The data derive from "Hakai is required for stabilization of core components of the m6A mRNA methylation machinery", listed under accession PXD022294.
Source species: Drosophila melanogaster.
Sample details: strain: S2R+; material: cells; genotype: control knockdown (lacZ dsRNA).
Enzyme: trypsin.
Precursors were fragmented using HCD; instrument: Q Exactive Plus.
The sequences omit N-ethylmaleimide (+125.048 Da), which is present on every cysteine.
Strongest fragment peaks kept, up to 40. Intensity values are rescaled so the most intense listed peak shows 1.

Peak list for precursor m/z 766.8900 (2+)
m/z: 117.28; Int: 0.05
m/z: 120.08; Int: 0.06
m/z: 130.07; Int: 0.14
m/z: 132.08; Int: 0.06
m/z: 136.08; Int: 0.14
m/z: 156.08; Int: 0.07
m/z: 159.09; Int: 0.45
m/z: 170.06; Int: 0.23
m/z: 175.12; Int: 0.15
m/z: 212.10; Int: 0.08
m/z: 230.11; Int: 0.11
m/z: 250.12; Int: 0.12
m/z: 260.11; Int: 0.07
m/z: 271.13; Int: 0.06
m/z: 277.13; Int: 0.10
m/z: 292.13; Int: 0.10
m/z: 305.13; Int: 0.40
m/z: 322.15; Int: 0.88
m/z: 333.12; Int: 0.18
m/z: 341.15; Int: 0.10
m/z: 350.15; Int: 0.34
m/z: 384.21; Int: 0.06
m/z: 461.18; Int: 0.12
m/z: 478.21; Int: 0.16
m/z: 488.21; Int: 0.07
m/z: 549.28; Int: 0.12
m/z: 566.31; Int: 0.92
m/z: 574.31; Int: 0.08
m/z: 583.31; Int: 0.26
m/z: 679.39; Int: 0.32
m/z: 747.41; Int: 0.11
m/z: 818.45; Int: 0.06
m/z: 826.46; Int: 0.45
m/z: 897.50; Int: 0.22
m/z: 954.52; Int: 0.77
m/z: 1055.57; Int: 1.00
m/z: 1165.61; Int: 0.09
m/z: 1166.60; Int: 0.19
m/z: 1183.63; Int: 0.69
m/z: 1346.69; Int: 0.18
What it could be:
1) WYQTGAFLPFFR - very strong
Calculated monoisotopic mass: 1531.7612 Da; Precursor error: +2.8 ppm; Backbone bonds with an ion: 9 of 11; Protein: Glucosidase II subunit alpha (GCS2alpha, Q7KMM4); Position in protein: 640-651; Residues whose order the peaks leave open: P9-F11
Annotated peaks:
- imm. F, 120.08
- imm. Y, 136.08
- imm. W, 159.09
- y_1, 175.12
- internal QT-H2O, 212.10
- internal QT, 230.11
- internal YQ, 292.13
- a_2, 322.15
- b_2, 350.15
- b_3-NH3, 461.18
- b_3, 478.21
- y_4-NH3, 549.28
- y_4, 566.31
- y_10-H2O++, 583.31
- y_5, 679.39
- y_6, 826.46
- y_7, 897.50
- y_8, 954.52
- y_9, 1055.57
- y_10-H2O, 1165.61
- y_10-NH3, 1166.60
- y_10, 1183.63
- y_11, 1346.69